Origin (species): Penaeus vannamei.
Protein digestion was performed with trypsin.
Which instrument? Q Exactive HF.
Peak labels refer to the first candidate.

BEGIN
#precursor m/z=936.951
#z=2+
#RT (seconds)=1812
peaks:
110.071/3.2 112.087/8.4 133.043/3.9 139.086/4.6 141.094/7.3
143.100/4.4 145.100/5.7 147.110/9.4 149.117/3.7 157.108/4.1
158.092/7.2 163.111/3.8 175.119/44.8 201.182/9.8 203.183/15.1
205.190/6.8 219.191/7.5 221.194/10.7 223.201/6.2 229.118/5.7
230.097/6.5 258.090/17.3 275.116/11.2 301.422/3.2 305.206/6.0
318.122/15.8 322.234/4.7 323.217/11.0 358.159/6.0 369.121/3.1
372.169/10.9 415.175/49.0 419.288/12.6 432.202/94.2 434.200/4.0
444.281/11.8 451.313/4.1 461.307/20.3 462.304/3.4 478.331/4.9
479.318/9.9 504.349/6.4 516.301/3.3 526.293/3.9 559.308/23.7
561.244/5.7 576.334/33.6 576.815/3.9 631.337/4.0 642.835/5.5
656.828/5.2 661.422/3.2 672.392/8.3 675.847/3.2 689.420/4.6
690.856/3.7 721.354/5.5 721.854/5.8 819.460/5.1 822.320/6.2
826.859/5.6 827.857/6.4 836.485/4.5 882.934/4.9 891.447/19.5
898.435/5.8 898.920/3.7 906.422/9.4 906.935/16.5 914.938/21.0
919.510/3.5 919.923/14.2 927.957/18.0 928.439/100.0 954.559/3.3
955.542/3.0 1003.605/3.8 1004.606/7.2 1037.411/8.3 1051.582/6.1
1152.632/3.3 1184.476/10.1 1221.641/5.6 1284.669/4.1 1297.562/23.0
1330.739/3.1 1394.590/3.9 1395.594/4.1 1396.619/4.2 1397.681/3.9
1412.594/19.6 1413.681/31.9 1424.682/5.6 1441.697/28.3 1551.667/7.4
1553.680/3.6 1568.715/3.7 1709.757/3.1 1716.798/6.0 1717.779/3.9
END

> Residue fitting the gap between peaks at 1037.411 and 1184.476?
The observed gap, 147.065, agrees with the residue mass of phenylalanine (F), 147.068.

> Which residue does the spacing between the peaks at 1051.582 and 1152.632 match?
The spacing of 101.050 matches threonine (T), whose residue mass is 101.048.

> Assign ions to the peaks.
175.119	y1
432.202	y3
561.244	y4
822.320	y6
1037.411	y8
1184.476	y9
1297.562	y10
1412.594	y11
461.307	b1
576.334	b2
689.420	b3
836.485	b4
1051.582	b6
526.293	b6^2
1152.632	b7
576.815	b7^2
656.828	b8^2
1441.697	b9
721.354	b9^2
157.108	y1-18
158.092	y1-17
318.122	y2-17
415.175	y3-17
1394.590	y11-18
559.308	b2-17
672.392	b3-17
819.460	b4-17
1424.682	b9-17
661.422	a3
927.957	parent-18^2
928.439	parent-17^2
229.118	int. DI
230.097	int. PC(+57.02)-28
258.090	int. PC(+57.02)
112.087	immonium R-17
133.043	immonium C(cam)
721.854	b9^2 iso1
1395.594	y11-18 iso1

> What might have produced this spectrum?
- (+304.21)-RDIFTNTC(+57.02)EPC(+57.02)R	99%

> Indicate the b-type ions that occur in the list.
b1, b2, b3, b4, b6, b7, b8 and b9.

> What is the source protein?
Putative basement membrane-specific heparan sulfate proteoglycan core protein isoform X11 (C7M84_005268, A0A3R7SUV3), residues 560 to 571.

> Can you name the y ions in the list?
y1, y3, y4, y6, y8, y9, y10 and y11.

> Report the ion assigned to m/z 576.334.
m/z 576.334, ion b2, the first 2 residues (RD), charge 1+.